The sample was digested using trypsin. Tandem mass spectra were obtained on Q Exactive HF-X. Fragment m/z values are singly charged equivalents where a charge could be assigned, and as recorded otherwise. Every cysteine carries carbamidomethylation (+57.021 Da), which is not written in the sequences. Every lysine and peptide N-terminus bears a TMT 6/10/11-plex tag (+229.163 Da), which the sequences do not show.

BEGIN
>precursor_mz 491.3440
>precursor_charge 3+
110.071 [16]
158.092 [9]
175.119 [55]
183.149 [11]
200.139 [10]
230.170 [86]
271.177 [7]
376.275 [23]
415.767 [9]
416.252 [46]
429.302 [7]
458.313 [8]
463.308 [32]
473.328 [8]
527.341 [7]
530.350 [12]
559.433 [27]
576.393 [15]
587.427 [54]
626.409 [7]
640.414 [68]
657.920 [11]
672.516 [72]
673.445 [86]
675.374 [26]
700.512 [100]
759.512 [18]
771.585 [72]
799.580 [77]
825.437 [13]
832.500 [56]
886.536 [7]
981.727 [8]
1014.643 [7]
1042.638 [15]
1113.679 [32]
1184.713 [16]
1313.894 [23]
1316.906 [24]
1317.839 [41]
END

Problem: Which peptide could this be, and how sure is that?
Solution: KLVPLSK [99%]

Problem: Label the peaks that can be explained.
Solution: whole tag at 230.170, y1 at 376.275, y2 at 463.308, a1 at 559.433, y3 at 576.393, b1 at 587.427, a2 at 672.516, y4 at 673.445, b2 at 700.512, a3 at 771.585, b3 at 799.580

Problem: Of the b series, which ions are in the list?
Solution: b1, b2 and b3.

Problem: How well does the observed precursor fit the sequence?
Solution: We calculate m/z 491.3442, so the error is -0.3 ppm.

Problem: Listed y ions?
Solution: y1, y2, y3 and y4.

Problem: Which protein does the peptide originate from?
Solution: Protein MAK16 homolog (MAK16, Q9BXY0), residues 133 to 139.